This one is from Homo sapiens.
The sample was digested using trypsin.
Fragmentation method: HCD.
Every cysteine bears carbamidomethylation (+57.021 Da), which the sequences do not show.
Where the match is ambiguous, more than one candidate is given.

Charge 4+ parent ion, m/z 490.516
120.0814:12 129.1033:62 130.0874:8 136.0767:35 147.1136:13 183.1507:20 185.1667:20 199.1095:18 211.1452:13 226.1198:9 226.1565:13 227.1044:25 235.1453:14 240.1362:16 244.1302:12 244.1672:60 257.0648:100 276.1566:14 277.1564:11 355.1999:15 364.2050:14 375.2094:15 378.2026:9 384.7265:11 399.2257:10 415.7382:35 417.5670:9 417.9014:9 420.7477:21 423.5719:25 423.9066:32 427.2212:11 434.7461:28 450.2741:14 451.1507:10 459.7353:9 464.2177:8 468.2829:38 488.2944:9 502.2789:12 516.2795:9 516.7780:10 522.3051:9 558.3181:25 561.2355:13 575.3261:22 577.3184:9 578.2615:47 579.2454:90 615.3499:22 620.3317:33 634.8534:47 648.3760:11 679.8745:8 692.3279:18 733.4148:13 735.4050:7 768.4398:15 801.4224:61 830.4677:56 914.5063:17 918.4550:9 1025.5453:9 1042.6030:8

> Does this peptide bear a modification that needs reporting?
No.

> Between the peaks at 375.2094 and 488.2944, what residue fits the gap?
Here the gap is 113.0850, a match for leucine or isoleucine (L/I) with its residue mass of 113.0841.

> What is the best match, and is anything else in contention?
- KNGYDLPEKLPESLMPK	secure

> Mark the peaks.
129.10 y1-H2O+
801.42 y7+
244.17 y2+
634.85 y11++
578.26 b5+
468.28 internal-LPEK
136.08 Imm-Y
423.91 y11+++ isotope
423.57 y11+++
575.33 y5+
914.51 y8+
375.21 y3+
355.20 internal-PEK
147.11 y1+
226.16 y2-H2O+
561.24 b5-NH3+
427.22 internal-LPES
226.12 b2-NH3+
488.29 y4+
577.32 y10-H2O++
130.09 y1-NH3+
1042.60 y9+